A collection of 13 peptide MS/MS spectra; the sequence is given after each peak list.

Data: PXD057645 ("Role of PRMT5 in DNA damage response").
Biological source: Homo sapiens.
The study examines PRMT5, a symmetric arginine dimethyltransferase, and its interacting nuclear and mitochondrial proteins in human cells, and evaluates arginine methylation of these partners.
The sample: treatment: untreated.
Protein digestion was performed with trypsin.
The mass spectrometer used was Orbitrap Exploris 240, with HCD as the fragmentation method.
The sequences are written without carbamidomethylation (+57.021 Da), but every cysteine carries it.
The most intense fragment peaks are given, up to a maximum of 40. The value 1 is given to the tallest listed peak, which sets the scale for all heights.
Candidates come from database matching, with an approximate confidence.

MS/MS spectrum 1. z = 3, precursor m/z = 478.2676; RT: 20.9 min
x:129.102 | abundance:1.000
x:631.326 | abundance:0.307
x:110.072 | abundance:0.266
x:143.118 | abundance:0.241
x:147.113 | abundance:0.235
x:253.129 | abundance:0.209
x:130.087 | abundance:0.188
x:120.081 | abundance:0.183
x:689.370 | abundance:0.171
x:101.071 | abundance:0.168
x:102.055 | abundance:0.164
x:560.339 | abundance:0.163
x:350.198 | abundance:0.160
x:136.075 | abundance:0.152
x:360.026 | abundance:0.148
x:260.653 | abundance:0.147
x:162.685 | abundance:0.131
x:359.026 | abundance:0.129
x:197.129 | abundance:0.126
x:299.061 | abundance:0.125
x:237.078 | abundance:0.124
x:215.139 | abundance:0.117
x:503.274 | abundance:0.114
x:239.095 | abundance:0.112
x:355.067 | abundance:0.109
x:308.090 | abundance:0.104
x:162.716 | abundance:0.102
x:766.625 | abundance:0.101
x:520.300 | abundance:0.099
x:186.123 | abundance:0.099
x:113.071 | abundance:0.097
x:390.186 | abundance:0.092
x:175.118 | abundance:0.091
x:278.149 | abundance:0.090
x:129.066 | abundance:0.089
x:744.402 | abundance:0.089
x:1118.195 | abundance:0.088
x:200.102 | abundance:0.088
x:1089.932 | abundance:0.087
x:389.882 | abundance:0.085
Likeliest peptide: FRQAQLEEGKVK (90%)
Molecular formula: C63H105N19O19
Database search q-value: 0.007
Precursor neutral mass: 1431.781 Da
Order taken from the database: F1-A4, E8-V11
Explained peaks:
mz,ion
101.07,Imm-Q
102.06,Imm-E
120.08,Imm-F
129.10,y1-H2O
130.09,y1-NH3
147.11,y1
503.27,b4
560.34,y5
631.33,b5
689.37,y6
744.40,b6

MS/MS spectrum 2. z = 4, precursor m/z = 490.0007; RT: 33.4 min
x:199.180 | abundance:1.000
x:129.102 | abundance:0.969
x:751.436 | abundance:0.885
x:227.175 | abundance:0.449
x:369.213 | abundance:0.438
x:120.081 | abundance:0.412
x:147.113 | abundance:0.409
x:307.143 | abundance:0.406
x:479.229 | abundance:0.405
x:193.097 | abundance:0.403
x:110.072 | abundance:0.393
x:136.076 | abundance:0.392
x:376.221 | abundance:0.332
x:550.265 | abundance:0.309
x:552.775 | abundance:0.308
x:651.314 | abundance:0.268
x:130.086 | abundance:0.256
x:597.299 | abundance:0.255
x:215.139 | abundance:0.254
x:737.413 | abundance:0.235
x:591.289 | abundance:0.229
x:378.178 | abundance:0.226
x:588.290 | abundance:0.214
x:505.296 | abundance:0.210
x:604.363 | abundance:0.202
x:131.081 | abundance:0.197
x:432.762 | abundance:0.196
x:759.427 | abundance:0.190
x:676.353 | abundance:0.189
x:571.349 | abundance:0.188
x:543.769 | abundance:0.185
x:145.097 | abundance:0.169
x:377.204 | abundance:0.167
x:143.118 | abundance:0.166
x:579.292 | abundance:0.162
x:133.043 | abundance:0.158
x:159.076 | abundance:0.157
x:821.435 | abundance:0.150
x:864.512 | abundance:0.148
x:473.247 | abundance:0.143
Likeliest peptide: ETHSVDRLPSALTATACK (90%)
Molecular formula: C81H137N25O29S
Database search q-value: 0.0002
Precursor neutral mass: 1955.974 Da
Order taken from the database: E1-A11
Explained peaks:
mz,ion
110.07,Imm-H
129.10,y1-H2O
130.09,y1-NH3
133.04,Imm-C(cam)
147.11,y1
307.14,y2
369.21,int(LPSA)
378.18,y3
479.23,y4
550.27,y5
552.78,b10-H2O++
588.29,b11-H2O++
597.30,b11++
651.31,y6

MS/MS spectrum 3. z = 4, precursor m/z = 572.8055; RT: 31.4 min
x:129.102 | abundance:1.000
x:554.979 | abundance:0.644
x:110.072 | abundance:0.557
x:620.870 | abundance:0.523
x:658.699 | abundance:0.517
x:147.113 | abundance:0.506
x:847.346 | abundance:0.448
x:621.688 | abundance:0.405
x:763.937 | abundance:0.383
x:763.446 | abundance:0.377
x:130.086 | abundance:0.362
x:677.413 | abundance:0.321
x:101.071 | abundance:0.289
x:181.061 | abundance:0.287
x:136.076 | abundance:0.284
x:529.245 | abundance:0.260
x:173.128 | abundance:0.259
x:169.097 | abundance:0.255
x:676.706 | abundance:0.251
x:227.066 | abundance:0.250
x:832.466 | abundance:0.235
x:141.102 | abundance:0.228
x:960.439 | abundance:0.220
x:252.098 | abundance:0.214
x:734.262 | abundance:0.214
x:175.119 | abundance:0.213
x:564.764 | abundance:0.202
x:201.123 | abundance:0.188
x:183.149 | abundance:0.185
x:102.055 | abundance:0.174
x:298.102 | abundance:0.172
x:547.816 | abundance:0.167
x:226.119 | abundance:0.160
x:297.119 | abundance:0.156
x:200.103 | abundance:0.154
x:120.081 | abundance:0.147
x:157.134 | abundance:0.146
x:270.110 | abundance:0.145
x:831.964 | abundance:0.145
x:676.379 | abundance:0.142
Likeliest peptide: (-17.03)-QDAQSLHGDIPQKQREITLK (90%)
Molecular formula: C98H162N30O33
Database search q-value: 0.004
Precursor neutral mass: 2287.193 Da
Order taken from the database: Q1-D2, S5-L6, H7-D9, P11-L19
Explained peaks:
mz,ion
101.07,Imm-Q
102.06,Imm-E
110.07,Imm-H
129.10,y1-H2O
130.09,y1-NH3
147.11,y1
227.07,b2
270.11,a3
298.10,b3
554.98,y14+++
620.87,y10++
621.69,y16+++
677.41,y11++
831.96,y14++
832.47,y14++ isotope

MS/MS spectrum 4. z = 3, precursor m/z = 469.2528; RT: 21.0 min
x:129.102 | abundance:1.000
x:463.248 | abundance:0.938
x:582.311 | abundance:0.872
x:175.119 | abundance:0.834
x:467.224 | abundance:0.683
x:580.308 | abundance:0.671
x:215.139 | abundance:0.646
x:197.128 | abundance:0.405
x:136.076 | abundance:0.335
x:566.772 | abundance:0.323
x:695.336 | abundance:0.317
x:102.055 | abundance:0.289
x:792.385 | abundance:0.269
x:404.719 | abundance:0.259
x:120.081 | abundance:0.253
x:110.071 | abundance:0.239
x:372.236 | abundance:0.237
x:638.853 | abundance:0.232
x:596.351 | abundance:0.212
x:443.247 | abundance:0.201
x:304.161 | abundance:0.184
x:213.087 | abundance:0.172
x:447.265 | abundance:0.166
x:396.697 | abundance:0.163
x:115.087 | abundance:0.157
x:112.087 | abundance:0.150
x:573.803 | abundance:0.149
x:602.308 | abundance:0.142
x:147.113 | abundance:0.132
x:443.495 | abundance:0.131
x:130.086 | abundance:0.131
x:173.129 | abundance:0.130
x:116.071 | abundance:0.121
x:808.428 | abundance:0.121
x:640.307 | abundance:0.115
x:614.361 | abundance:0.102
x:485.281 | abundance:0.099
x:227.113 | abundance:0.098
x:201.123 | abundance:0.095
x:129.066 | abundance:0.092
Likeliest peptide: ELSRKPDIYER (99%)
Molecular formula: C61H100N18O20
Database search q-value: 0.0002
Precursor neutral mass: 1404.737 Da
Order taken from the database: S3-K5
Explained peaks:
mz,ion
102.06,a1
112.09,Imm-R-NH3
136.08,Imm-Y
173.13,int(LS-CO)
175.12,y1
201.12,int(LS)
213.09,int(PD)
215.14,a2
304.16,y2
372.24,int(SRK)
396.70,y6++
404.72,b7-H2O++
463.25,prec-H2O+++
467.22,y3
573.80,y9-NH3++
580.31,y4
582.31,y9++
596.35,b5-H2O
614.36,b5
638.85,y10++
695.34,y5
792.39,y6
808.43,b7-H2O

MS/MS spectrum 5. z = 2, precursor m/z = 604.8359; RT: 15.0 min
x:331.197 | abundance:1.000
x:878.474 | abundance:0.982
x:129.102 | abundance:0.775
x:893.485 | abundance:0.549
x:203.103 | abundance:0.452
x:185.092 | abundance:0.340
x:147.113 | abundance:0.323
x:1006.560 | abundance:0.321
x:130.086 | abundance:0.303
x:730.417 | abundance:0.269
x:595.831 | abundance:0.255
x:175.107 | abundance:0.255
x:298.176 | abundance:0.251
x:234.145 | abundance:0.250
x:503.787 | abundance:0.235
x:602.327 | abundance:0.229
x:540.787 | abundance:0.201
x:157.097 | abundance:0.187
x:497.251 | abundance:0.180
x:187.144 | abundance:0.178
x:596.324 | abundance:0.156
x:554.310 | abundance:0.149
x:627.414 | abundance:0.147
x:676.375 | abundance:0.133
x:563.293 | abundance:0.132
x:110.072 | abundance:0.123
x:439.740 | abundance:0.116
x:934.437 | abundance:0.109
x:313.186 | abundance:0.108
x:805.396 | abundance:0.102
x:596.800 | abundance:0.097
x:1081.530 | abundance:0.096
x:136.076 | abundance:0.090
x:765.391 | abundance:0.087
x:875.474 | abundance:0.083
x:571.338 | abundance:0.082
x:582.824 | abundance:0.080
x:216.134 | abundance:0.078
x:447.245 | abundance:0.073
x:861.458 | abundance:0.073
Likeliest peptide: TTIYKRDPSK (99%)
Molecular formula: C53H89N15O17
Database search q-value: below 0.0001
Precursor neutral mass: 1207.657 Da
Order taken from the database: R6-D7
Explained peaks:
mz,ion
129.10,y1-H2O
130.09,y1-NH3
136.08,Imm-Y
147.11,y1
175.11,a2
185.09,b2-H2O
203.10,b2
216.13,y2-H2O
234.15,y2
298.18,b3-H2O
313.19,y3-H2O
331.20,y3
439.74,b7++
447.25,y7++
503.79,y8++
554.31,y9++
563.29,int(YKRD)
595.83,prec-H2O++
596.32,prec-NH3++
602.33,y5
730.42,y6
875.47,y7-H2O
878.47,b7
893.49,y7
1006.56,y8

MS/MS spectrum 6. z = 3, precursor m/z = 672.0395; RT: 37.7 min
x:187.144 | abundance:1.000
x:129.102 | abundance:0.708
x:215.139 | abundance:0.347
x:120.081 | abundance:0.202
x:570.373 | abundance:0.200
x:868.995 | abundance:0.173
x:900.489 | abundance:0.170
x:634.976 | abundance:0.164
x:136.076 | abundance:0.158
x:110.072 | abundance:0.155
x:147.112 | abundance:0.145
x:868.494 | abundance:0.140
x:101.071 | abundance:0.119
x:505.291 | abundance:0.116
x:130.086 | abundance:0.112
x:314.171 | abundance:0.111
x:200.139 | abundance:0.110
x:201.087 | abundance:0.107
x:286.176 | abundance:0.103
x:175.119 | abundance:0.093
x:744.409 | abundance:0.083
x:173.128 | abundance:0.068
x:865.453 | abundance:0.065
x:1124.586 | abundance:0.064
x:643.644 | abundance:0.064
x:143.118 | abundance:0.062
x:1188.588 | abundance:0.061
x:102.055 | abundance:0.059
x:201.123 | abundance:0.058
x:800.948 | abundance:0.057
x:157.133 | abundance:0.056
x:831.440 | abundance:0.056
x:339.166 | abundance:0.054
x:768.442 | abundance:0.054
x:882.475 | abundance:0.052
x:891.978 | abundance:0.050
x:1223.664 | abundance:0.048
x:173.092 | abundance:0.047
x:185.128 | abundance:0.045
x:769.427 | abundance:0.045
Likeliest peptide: TLAEIAKVELDNM(+15.99)PLRGK (90%)
Molecular formula: C87H152N24O28S
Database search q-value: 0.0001
Precursor neutral mass: 2013.097 Da
Order taken from the database: T1-L2, E4-V8, E9-D11, N12-M13, P14-G17
Explained peaks:
mz,ion
102.06,Imm-E
129.10,y1-H2O
130.09,y1-NH3
147.11,y1
157.13,int(LA-CO)
173.09,int(AE-CO)
185.13,int(LA)
187.14,a2
200.14,int(AK)
201.09,int(AE)
215.14,b2
286.18,b3
314.17,int(LAE)
570.37,y5
831.44,y7
868.49,y16-CH4SO++
869.00,y16-CH4SO++ isotope
882.48,y8-CH4SO
891.98,y16-NH3++
900.49,y16++
1188.59,y10

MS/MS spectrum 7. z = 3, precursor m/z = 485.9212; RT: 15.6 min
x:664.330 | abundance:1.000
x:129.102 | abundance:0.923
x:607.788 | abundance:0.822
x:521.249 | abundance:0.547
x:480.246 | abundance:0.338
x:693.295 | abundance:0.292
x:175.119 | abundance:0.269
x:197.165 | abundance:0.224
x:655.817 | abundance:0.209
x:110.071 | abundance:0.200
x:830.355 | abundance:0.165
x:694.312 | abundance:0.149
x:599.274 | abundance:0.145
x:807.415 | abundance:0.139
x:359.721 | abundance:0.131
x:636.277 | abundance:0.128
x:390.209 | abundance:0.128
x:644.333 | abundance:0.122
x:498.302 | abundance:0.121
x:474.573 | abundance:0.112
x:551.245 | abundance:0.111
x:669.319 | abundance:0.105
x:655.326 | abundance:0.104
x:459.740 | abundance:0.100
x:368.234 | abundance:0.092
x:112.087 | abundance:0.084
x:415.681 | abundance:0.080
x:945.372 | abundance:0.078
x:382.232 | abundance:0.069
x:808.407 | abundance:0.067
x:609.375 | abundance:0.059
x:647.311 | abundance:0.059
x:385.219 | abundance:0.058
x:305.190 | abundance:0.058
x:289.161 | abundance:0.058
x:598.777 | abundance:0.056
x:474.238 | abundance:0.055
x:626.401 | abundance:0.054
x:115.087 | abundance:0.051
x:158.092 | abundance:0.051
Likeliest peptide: KIIRDHGDMTNR (99%)
Molecular formula: C59H102N22O19S
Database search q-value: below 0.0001
Precursor neutral mass: 1454.742 Da
Order taken from the database: R4-D5
Explained peaks:
mz,ion
110.07,Imm-H
112.09,Imm-R-NH3
158.09,y1-NH3
175.12,y1
289.16,y2
305.19,b5-NH3++
382.23,b6++
385.22,int(IRD)
390.21,y3
415.68,y7++
459.74,b8-NH3++
480.25,prec-NH3+++
498.30,int(IIRD)
521.25,y4
551.25,y9++
598.78,y10-H2O++
599.27,y10-NH3++
607.79,y10++
609.38,b5-NH3
626.40,b5
636.28,y5
655.33,y11-H2O++
655.82,y11-NH3++
664.33,y11++
693.30,y6
830.36,y7

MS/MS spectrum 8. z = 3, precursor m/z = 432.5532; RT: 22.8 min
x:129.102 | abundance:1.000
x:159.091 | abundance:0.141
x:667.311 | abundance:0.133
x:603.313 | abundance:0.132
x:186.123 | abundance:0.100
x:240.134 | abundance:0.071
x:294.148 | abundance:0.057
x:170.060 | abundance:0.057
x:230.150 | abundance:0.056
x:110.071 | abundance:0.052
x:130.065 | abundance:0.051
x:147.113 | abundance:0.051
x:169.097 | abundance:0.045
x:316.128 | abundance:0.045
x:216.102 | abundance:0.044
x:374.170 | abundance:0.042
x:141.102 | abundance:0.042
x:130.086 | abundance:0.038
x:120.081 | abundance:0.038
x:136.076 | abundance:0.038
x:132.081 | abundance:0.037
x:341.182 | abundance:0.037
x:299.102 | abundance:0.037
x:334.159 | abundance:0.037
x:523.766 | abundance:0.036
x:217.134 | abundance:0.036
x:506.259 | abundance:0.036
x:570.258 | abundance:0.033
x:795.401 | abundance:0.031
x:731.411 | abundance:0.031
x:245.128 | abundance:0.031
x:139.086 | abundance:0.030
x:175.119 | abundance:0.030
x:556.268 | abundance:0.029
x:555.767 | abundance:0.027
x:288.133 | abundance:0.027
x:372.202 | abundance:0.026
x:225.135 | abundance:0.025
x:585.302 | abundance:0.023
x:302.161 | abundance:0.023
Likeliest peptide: GKWEKPFEM(+15.99)K (99%)
Molecular formula: C60H90N14O16S
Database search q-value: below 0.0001
Precursor neutral mass: 1294.638 Da
Order taken from the database: G1-K2, F7-E8
Explained peaks:
mz,ion
120.08,Imm-F
129.10,y1-H2O
130.09,y1-NH3
147.11,y1
159.09,Imm-W
169.10,b2-NH3
186.12,b2
230.15,y2-CH4SO
294.15,y2
302.16,y5-CH4SO++
334.16,y5++
372.20,b3
374.17,int(PFE)
506.26,y4-CH4SO
523.77,y8-CH4SO++
555.77,y8++
556.27,y8++ isotope
570.26,y4
603.31,y5-CH4SO
667.31,y5
731.41,y6-CH4SO
795.40,y6

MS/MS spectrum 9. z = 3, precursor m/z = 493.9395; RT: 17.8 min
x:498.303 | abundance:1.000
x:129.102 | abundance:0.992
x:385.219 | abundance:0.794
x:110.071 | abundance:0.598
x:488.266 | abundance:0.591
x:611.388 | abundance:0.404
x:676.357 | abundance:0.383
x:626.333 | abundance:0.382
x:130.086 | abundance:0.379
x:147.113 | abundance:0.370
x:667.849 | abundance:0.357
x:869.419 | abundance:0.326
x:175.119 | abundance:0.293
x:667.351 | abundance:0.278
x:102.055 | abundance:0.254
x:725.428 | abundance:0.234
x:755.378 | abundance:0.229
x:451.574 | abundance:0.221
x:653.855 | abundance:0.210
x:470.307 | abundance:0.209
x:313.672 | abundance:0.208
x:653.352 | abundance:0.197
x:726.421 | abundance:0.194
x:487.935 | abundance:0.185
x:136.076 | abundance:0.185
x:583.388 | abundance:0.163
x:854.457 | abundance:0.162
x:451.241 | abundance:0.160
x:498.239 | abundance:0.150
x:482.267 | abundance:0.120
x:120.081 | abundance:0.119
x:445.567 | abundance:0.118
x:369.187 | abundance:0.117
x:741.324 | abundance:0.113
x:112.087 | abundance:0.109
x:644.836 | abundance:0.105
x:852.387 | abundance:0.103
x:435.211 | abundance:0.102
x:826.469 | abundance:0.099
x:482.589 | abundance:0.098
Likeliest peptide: RVEILNEHRGEK (99%)
Molecular formula: C62H106N22O20
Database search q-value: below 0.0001
Precursor neutral mass: 1478.797 Da
Order taken from the database: R1-E3, H8-E11
Explained peaks:
mz,ion
102.06,Imm-E
110.07,Imm-H
112.09,Imm-R-NH3
120.08,b2-NH3++
129.10,y1-H2O
130.09,y1-NH3
147.11,y1
313.67,y5++
369.19,y6-H2O++
385.22,b3
435.21,y7++
470.31,a4
487.94,prec-H2O+++
488.27,prec-NH3+++
498.30,b4
583.39,a5
611.39,b5
626.33,y5
653.35,y11-H2O++
653.86,y11-H2O++ isotope
667.35,b11++
667.85,b11++ isotope
725.43,b6
755.38,y6
852.39,y7-NH3
869.42,y7

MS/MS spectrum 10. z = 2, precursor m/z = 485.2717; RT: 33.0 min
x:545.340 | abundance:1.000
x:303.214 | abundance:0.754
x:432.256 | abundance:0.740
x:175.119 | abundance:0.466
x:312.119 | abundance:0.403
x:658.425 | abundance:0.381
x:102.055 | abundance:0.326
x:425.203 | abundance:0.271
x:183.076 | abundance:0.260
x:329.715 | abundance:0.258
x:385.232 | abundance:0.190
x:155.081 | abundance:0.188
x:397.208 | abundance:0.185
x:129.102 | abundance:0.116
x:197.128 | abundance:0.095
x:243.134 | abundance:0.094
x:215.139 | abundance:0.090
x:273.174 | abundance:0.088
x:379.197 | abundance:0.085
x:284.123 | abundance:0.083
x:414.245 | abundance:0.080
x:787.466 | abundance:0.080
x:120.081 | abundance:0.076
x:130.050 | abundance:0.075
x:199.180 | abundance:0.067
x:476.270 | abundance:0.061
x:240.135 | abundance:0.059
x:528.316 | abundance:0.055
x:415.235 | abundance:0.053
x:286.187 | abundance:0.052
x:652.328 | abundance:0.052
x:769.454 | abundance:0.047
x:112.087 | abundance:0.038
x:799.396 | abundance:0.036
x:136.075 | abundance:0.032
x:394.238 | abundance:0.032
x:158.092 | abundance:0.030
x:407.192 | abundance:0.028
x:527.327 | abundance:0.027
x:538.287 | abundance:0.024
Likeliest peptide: (-17.03)-QAELLEKR (99%)
Molecular formula: C42H72N12O14
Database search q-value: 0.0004
Precursor neutral mass: 968.529 Da
Order taken from the database: Q1-A2
Explained peaks:
mz,ion
102.06,Imm-E
112.09,Imm-R-NH3
155.08,a2
158.09,y1-NH3
175.12,y1
183.08,b2
215.14,int(EL-CO)
243.13,int(EL)
273.17,y4++
284.12,a3
286.19,y2-NH3
303.21,y2
312.12,b3
329.72,y5++
385.23,y6-H2O++
394.24,y6++
397.21,a4
407.19,b4-H2O
414.25,y3-H2O
425.20,b4
432.26,y3
476.27,prec-H2O++
527.33,y4-H2O
528.32,y4-NH3
538.29,b5
545.34,y4
658.43,y5
769.45,y6-H2O
787.47,y6

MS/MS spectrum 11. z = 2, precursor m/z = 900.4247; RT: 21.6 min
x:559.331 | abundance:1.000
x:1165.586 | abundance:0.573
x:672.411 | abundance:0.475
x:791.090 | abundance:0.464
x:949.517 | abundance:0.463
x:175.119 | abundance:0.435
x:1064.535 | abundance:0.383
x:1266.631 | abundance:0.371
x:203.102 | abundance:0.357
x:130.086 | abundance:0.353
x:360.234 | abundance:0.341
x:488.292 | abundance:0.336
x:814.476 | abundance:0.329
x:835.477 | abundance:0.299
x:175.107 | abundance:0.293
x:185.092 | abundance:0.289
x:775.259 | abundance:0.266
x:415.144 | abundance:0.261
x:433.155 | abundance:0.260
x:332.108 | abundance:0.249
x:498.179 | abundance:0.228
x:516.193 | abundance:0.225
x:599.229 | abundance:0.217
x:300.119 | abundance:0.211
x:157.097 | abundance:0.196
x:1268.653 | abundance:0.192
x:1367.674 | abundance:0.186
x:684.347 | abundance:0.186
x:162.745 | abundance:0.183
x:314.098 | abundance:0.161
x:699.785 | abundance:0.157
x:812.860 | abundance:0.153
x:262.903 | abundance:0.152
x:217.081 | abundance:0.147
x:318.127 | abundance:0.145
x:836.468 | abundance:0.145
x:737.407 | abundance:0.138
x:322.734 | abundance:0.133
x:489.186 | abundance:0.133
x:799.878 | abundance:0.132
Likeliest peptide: TTDDTTTDNYIAQGKR (99%)
Molecular formula: C73H118N22O31
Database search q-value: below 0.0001
Precursor neutral mass: 1798.835 Da
Order taken from the database: G14-K15
Explained peaks:
mz,ion
175.11,a2
175.12,y1
185.09,b2-H2O
203.10,b2
217.08,int(TD)
300.12,b3-H2O
314.10,int(TDD-H2O)
318.13,b3
332.11,int(TDD)
360.23,y3
415.14,b4-H2O
433.16,b4
488.29,y4
516.19,b5-H2O
559.33,y5
672.41,y6
684.35,y12++
835.48,y7
949.52,y8
1064.54,y9
1165.59,y10
1266.63,y11
1367.67,y12

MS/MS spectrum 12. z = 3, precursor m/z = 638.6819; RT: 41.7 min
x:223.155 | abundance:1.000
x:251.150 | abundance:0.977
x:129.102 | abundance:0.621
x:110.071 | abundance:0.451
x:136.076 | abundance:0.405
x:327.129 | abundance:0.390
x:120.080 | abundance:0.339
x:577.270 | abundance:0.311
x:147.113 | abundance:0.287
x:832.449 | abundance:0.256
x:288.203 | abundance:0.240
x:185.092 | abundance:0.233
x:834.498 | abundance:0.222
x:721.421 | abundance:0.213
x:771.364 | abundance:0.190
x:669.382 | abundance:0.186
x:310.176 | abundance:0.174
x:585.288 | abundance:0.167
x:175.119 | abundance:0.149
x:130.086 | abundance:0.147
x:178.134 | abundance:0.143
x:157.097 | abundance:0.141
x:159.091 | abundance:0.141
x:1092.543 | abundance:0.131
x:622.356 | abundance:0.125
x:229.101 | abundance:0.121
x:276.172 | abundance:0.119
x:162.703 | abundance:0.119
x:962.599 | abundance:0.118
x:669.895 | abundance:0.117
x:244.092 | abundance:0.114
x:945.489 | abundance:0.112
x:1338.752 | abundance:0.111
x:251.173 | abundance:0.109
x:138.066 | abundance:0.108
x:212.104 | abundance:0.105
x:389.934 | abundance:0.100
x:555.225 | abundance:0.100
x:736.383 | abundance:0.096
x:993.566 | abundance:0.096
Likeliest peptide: HLPNDPMFKLVAQLYK (99%)
Molecular formula: C90H140N22O22S
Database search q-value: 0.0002
Precursor neutral mass: 1913.024 Da
Order taken from the database: H1-L2, P3-D5, P6-F8, A12-L14
Explained peaks:
mz,ion
110.07,Imm-H
120.08,Imm-F
129.10,y1-H2O
130.09,y1-NH3
136.08,Imm-Y
147.11,y1
212.10,int(PN)
223.16,a2
229.10,int(PM)
251.15,b2
276.17,int(FK)
310.18,y2
327.13,int(PND)
555.23,int(PNDPM)
577.27,b5
622.36,y5
669.38,y11++
721.42,y6
832.45,y14++
834.50,y7
962.60,y8

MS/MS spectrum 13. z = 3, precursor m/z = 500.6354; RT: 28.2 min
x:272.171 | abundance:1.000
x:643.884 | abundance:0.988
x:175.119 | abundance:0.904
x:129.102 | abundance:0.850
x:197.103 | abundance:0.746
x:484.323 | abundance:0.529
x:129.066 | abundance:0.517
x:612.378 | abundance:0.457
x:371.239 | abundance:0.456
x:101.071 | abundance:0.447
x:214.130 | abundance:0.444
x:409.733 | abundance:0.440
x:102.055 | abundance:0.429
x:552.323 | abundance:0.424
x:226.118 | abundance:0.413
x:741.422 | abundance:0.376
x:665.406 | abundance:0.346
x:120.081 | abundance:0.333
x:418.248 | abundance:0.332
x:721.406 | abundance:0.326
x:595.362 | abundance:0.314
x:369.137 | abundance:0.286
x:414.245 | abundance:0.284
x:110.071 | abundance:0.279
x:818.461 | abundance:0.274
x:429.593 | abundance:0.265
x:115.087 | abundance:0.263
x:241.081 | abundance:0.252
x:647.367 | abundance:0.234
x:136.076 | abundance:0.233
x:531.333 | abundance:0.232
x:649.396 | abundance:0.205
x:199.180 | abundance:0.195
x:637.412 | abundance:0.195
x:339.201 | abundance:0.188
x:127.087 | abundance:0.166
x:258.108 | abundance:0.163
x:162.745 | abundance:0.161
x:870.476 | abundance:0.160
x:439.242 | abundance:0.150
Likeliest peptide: GRPQLLPPARPAAR (99%)
Molecular formula: C66H114N24O16
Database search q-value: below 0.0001
Precursor neutral mass: 1498.884 Da
Order taken from the database: G1-R2, P7-R10, P11-A13
Explained peaks:
mz,ion
101.07,Imm-Q
175.12,y1
197.10,b2-NH3
214.13,b2
226.12,int(PQ)
339.20,int(PQL)
409.73,y8-NH3++
414.25,y4
418.25,y8++
429.59,y12+++
439.24,b4
531.33,y10++
552.32,b5
595.36,y11++
637.41,a6
643.88,y12++
665.41,b6
721.41,y7-NH3
818.46,y8-NH3